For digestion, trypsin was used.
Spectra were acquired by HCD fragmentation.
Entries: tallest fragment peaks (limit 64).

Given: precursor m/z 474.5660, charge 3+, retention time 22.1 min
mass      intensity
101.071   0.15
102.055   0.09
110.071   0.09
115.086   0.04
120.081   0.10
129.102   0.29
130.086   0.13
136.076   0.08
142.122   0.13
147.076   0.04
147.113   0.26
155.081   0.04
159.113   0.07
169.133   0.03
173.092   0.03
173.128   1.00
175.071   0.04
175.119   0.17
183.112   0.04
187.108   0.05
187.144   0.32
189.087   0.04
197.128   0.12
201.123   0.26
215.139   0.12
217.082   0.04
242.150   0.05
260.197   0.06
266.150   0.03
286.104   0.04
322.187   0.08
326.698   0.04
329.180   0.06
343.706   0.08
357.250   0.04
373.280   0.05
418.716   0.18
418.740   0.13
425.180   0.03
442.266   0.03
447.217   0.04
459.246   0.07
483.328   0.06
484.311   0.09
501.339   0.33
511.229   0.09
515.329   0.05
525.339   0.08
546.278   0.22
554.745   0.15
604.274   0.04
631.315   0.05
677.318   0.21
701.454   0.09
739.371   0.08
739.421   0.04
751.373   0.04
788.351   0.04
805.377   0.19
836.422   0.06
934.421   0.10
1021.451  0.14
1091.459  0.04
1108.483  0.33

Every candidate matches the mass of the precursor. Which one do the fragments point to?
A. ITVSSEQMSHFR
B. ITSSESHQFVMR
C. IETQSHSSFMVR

Choice A (ITVSSEQMSHFR). Series b and y, matched ions: 13 for A, 3 for B and 1 for C.

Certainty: 0.99
Assigned peaks:
* 175.119 = y1
* 322.187 = y2
* 459.246 = y3
* 546.278 = y4
* 677.318 = y5
* 805.377 = y6
* 934.421 = y7
* 1021.451 = y8
* 511.229 = y8^2
* 1108.483 = y9
* 554.745 = y9^2
* 604.274 = y10^2
* 215.139 = b2
* 788.351 = y6-NH3
* 1091.459 = y9-NH3
* 197.128 = b2-H2O
* 187.144 = a2
* 101.071 = immonium Q
* 102.055 = immonium E
* 110.071 = immonium H
* 120.081 = immonium F